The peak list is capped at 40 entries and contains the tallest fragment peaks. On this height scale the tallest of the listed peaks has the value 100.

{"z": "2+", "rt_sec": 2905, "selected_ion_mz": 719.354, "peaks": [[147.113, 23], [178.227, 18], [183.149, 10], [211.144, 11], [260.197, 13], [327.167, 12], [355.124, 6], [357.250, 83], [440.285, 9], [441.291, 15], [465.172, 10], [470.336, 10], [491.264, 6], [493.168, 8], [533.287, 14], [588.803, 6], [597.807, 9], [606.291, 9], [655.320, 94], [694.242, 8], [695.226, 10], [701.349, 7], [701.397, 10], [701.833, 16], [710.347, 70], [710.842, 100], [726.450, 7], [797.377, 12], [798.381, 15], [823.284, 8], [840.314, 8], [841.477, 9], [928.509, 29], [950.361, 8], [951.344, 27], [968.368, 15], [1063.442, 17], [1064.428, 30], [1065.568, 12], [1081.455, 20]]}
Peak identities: 147.11 is y1+; 260.20 is y2+; 357.25 is y3+; 470.34 is y4+; 726.45 is y6+; 841.48 is y7+; 928.51 is y8+; 1065.57 is y9+; 533.29 is y9++; 597.81 is y10++; 655.32 is y11++; 840.31 is b7+; 968.37 is b8+; 1081.46 is b9+; 588.80 is y10-H2O++; 355.12 is b3-H2O+; 493.17 is b4-NH3+; 694.24 is b6-H2O+; 695.23 is b6-NH3+; 823.28 is b7-NH3+; 950.36 is b8-H2O+; 951.34 is b8-NH3+; 1063.44 is b9-H2O+; 1064.43 is b9-NH3+; 710.35 is prec-H2O++; 710.84 is prec-NH3++; 183.15 is internal LP-CO; 211.14 is internal LP
Proposed peptide: QDEHSDQQLPLK
Confidence in the match: confident
Chemical formula: C60H96N18O23; Calculated monoisotopic mass: 1436.6896 Da; Share of listed intensity explained: 83%; Bonds covered: 11 of 11; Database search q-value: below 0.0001; Order not fixed by the main ion series: none

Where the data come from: The sample was prepared from Mus musculus. Sample conditions: strain: TSGFP trophoblast stem cell line; material: trophoblast stem cells; genotype: Tbl1x-3xFlag overexpression; treatment: PD0325901; dose: 3 µM; extract: anti-FLAG co-immunoprecipitation of nuclear extract, on-bead digest; method: Orbitrap Fusion Lumos. Cleaved with trypsin. Fragmentation by HCD.